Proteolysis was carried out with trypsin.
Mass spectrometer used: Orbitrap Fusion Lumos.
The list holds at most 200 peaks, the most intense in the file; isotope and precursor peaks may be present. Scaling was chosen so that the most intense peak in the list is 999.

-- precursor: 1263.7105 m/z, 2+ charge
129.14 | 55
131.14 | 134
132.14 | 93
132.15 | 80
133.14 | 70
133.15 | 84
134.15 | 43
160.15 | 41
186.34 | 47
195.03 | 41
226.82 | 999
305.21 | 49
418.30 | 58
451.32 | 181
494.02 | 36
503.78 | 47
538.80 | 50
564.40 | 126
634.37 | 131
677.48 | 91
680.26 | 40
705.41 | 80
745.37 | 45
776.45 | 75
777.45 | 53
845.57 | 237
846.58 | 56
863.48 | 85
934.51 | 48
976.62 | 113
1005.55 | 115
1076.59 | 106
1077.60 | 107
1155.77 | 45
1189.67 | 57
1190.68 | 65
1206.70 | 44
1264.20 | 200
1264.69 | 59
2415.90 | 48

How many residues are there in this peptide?
19 amino acid residues.

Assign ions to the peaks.
y1 (451.32), y2 (564.40), y3 (677.48), y5 (845.57), y6 (976.62), y8 (1206.70), b1 (418.30), b3 (634.37), b4 (705.41), b5 (776.45), b6 (863.48), b7 (934.51), b8 (1005.55), b9 (1076.59), b10 (1189.67), whole tag (305.21), reporter (129.14), reporter (131.14), reporter (132.14), reporter (132.15), reporter (133.14), reporter (133.15), reporter (134.15), b5 13C (777.45), y5 13C (846.58), b9 13C (1077.60), b10 13C (1190.68)

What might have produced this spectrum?
[+304.2071]-ITDAASAAALMTEMPAIIK[+304.2071]
Posterior probability: 0.99

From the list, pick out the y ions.
y1, y2, y3, y5, y6 and y8.

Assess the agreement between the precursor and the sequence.
From the calculated m/z, 1263.7120, an error of -1.2 ppm follows.

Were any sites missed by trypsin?
Count: 0.